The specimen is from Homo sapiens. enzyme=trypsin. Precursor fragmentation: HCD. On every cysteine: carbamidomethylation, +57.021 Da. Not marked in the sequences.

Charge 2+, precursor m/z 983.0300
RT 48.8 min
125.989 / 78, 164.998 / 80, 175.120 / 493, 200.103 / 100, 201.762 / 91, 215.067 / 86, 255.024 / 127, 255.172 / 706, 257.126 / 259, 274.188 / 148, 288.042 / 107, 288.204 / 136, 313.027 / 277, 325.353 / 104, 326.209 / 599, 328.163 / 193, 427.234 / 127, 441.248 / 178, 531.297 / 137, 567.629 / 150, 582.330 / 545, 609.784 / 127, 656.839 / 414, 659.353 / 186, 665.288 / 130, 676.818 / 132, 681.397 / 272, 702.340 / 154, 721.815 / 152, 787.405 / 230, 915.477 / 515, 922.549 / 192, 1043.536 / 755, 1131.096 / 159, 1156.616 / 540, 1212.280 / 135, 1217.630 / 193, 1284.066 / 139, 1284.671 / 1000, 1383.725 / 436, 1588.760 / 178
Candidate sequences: {"(ac)-VIAQQVQLQQQQEQVR": "strong, 90%"}
Mods: acetylation on the N-terminus
Monoisotopic mass: 1964.0439 Da
Intensity explained: 71%
Bond coverage: 12 of 15
Species: Homo sapiens
Neutral mass: 1964.045 Da
Residues the ladder does not order: V1-I2, E13-Q14
Assigned peaks: y1 175.120; y2 274.188; y4 531.297; y5 659.353; y6 787.405; y7 915.477; y8 1043.536; y9 1156.616; y10 1284.671; y11 1383.725; b2 255.172; b3 326.209; b5 582.330; b6 681.397; b8 922.549; int(AQ) 200.103; int(QQ) 257.126; int(AQQ) 328.163; int(AQQV) 427.234; int(IAQQ) 441.248